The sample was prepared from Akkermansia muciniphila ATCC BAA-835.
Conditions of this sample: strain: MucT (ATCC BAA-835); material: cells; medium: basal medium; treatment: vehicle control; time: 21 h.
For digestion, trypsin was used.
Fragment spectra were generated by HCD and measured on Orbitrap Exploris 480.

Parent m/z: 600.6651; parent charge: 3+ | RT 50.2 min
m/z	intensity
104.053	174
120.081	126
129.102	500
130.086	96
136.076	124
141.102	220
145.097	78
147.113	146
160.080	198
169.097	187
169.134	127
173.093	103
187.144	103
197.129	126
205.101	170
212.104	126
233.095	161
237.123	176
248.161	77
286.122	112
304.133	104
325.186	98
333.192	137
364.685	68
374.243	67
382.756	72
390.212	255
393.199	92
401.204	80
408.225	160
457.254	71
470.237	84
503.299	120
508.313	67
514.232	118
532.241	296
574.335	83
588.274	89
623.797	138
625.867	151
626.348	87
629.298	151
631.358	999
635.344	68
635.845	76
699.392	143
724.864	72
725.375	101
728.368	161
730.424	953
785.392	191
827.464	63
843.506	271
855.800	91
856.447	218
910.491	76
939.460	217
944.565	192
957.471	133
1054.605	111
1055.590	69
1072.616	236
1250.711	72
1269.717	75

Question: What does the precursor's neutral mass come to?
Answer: Taking the proton mass 1.00728 off the m/z and then multiplying by 3 gives 1798.973 Da.

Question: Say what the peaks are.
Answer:
ion	m/z
y1 +K	147.113
y2 +W	333.192
y3 +G	390.212
y4 +L	503.299
y5 +A	574.335
y6 +G	631.358
y7 +V	730.424
y8 +L	843.506
y9 +T	944.565
y11 +GA	1072.616
b2 +MT	233.095
b3 +A	304.133
b5 +LD	532.241
b6 +P	629.298
b7 +V	728.368
b8 +G	785.392
b10 +AT	957.471
y1-H2O	129.102
y1-NH3	130.086
y11-H2O	1054.605
y11-NH3	1055.590
y13-H2O^2	625.867
b3-H2O	286.122
b5-H2O	514.232
b10-H2O	939.460
a2	205.101
int. TA-CO	145.097
int. PV-CO	169.134
int. TA	173.093
int. PV	197.129
int. PVGA	325.186
int. TALD	401.204
Imm-M	104.053

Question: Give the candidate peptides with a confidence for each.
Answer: MTALDPVGATLVGALGWK
ID confidence: almost certain, 99%